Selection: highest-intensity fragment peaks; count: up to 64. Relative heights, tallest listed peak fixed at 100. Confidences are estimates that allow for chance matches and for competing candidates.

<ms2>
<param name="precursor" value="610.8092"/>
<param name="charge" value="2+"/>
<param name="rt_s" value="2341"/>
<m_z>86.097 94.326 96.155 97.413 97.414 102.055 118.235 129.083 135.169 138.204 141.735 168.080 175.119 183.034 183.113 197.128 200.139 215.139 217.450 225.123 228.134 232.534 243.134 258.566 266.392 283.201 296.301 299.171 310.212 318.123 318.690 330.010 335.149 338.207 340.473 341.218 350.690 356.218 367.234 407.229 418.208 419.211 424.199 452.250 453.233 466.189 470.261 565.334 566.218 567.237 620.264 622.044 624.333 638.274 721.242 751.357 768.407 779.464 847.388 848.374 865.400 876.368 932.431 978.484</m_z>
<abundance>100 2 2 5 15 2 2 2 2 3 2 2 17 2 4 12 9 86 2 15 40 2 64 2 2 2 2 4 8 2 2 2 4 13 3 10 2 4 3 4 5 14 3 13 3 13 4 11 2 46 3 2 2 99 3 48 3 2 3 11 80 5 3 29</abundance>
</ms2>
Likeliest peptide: ELINLATMC(cam)R [99%]
Modifications: carbamidomethylation on C9
Molecular formula: C50H89N15O16S2
Calculated mass: 1219.6053 Da
Intensity explained: 84%
Backbone bonds with an ion: 8 of 9
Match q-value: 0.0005
Stretches of unproven order: E1-L2
Matched peaks: 86.10 imm(L/I), 638.27 y5, 215.14 a2, 865.40 y7, 243.13 b2, 751.36 y6, 567.24 y4, 228.13 internal-IN, 978.48 y8, 175.12 y1, 225.12 b2-H2O, 338.21 b3-H2O, 466.19 y3, 452.25 b4-H2O, 848.37 y7-NH3, 565.33 b5-H2O, 341.22 internal-LIN, 200.14 internal-IN-CO, 470.26 b4, 335.15 y2, 356.22 b3, 299.17 internal-NLA, 453.23 b4-NH3, 847.39 y7-H2O, 424.20 y7-H2O++, 620.26 y5-H2O, 318.12 y2-NH3, 102.06 a1

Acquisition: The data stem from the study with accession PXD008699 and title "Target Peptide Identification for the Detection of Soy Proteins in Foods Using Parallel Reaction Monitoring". Sample: Glycine max. Sample conditions: material: seed (soy ingredient); extract: Tris-HCl urea DTT PVPP buffer, tryptic digest. Proteolysis: trypsin. The instrument in this experiment was Q Exactive; ions were fragmented by HCD.